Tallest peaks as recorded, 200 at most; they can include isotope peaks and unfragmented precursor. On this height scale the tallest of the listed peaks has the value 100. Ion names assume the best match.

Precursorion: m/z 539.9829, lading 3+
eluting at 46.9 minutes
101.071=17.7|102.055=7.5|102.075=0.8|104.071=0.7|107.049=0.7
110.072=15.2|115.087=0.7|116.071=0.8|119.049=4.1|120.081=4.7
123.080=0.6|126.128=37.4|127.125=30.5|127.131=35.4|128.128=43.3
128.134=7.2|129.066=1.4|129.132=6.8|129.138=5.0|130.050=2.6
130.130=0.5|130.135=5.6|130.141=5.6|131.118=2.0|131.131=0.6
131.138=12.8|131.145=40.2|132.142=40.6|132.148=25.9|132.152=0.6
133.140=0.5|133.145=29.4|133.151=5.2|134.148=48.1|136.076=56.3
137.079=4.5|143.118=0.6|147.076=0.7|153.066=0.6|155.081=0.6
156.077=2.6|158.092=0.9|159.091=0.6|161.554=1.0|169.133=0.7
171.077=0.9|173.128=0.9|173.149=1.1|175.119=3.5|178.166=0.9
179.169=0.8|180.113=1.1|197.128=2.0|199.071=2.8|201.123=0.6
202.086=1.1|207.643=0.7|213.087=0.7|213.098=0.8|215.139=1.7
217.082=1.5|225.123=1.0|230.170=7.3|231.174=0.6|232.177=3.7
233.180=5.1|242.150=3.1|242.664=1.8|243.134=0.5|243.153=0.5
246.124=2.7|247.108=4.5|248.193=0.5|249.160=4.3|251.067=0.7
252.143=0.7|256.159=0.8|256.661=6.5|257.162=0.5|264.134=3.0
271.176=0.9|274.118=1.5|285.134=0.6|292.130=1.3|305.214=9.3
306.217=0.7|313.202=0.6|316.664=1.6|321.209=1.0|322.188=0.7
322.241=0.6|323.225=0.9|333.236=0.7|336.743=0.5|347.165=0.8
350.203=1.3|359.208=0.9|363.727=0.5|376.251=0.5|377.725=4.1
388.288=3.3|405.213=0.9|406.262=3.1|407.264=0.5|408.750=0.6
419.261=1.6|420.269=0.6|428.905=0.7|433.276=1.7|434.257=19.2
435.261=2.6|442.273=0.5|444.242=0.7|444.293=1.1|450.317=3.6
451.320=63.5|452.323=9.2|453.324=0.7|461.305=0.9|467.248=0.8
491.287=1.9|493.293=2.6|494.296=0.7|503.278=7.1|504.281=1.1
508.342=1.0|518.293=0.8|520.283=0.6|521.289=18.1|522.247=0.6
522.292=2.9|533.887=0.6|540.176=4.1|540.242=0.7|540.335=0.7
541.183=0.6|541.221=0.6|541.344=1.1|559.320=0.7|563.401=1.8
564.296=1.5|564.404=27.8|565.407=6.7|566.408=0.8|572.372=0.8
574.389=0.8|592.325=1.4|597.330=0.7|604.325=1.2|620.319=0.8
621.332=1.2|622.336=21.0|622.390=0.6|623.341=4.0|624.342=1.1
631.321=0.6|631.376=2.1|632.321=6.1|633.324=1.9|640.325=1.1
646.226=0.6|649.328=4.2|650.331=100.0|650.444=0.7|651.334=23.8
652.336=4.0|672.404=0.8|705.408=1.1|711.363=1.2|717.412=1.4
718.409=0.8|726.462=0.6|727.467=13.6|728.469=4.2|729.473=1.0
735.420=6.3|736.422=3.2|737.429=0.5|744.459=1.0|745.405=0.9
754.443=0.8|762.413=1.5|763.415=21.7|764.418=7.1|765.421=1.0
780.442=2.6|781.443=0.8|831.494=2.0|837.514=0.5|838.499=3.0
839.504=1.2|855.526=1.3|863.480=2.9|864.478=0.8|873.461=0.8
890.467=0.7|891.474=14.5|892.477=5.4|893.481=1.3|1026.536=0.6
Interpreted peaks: 451.320 y1 | 564.404 y2 | 727.467 y3 | 855.526 y4 | 434.257 b1 | 521.289 b2 | 650.331 b3 | 763.415 b4 | 891.474 b5 | 837.514 y4-H2O | 838.499 y4-NH3 | 503.278 b2-H2O | 632.321 b3-H2O | 745.405 b4-H2O | 873.461 b5-H2O | 406.262 a1 | 493.293 a2 | 622.336 a3 | 735.420 a4 | 863.480 a5 | 199.071 int(SE-H2O) | 215.139 int(EI-CO) | 217.082 int(SE) | 225.123 int(EI-H2O) | 242.150 int(IQ) | 243.134 int(EI) | 264.134 int(QY-CO) | 292.130 int(QY) | 405.213 int(IQY) | 101.071 Q immonium | 102.055 E immonium | 136.076 Y immonium | 305.214 tag ion | 126.128 reporter | 127.125 reporter | 127.131 reporter | 128.128 reporter | 128.134 reporter | 129.132 reporter | 129.138 reporter | 130.130 reporter | 130.135 reporter | 130.141 reporter | 131.131 reporter | 131.138 reporter | 131.145 reporter | 132.142 reporter | 132.148 reporter | 132.152 reporter | 133.140 reporter | 133.145 reporter | 133.151 reporter | 134.148 reporter | 102.075 Q immonium isotope | 137.079 Y immonium isotope | 243.153 int(IQ) isotope | 306.217 tag ion isotope | 407.264 a1 isotope | 435.261 b1 isotope | 452.323 y1 isotope | 453.324 y1 2nd isotope | 494.296 a2 isotope | 504.281 b2-H2O isotope | 522.292 b2 isotope | 565.407 y2 isotope | 566.408 y2 2nd isotope | 623.341 a3 isotope | 624.342 a3 2nd isotope | 633.324 b3-H2O isotope | 651.334 b3 isotope | 652.336 b3 2nd isotope | 728.469 y3 isotope | 729.473 y3 2nd isotope | 736.422 a4 isotope | 737.429 a4 2nd isotope | 764.418 b4 isotope | 765.421 b4 2nd isotope | 839.504 y4-NH3 isotope | 864.478 a5 isotope | 892.477 b5 isotope | 893.481 b5 2nd isotope
Proposed sequence: [+304.2071]-ESEIQYLK[+304.2071] (firm, 99%)
Chemical formula: C61[13C]14H122N12[15N]4O22; Mass error: -0.1 ppm; Share of listed intensity explained: 84%; Backbone bonds with an ion: 7 of 7; Source protein: Myosin phosphatase Rho-interacting protein (MPRIP, Q6WCQ1); Residues: 910-917; Order not fixed by the main ion series: none

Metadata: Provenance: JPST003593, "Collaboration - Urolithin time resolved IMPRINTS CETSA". Sample species: Homo sapiens. Proteins were digested with trypsin. Setup: Q Exactive, HCD.